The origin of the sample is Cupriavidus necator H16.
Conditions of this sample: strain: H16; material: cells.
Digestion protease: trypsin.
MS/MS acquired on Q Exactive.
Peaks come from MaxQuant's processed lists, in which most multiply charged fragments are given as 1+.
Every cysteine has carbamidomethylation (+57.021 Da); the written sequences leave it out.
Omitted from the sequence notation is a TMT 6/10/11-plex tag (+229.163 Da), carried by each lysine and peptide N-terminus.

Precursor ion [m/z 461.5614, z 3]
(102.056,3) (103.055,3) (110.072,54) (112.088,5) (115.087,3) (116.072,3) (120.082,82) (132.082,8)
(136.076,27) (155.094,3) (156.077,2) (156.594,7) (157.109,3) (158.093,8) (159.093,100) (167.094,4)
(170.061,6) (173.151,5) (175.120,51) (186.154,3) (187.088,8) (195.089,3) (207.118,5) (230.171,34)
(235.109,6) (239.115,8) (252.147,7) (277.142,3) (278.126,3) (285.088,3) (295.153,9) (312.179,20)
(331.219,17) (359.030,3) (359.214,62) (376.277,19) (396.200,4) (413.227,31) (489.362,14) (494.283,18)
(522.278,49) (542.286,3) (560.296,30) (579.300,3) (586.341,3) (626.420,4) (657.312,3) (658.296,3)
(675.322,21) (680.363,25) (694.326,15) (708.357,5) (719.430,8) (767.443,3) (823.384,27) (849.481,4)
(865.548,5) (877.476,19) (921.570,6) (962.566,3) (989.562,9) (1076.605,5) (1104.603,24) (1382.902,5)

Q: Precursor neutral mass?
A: M = (m/z − 1.00728) × 3 = 1381.662 Da.

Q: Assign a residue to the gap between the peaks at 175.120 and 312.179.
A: For a gap of 137.059, the match is histidine (H), with residue mass 137.059.

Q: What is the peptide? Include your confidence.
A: EYWDFTHR
Probability: 0.99

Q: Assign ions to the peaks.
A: 102.056 (Imm-E), 110.072 (Imm-H), 112.088 (Imm-R-NH3), 120.082 (Imm-F), 136.076 (Imm-Y), 156.594 (y2²⁺), 157.109 (y1-H2O), 158.093 (y1-NH3), 159.093 (Imm-W), 175.120 (y1), 207.118 (y3²⁺), 230.171 (tag ion), 239.115 (internal TH), 295.153 (y2-NH3), 312.179 (y2), 331.219 (a1), 359.214 (b1), 396.200 (y3-NH3), 413.227 (y3), 494.283 (a2), 522.278 (b2), 542.286 (y4-H2O), 560.296 (y4), 657.312 (y5-H2O), 658.296 (y5-NH3), 675.322 (y5), 680.363 (a3), 708.357 (b3), 823.384 (b4)

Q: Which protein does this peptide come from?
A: Adenosylhomocysteinase (ahcY, Q0KF25), residues 113 to 120.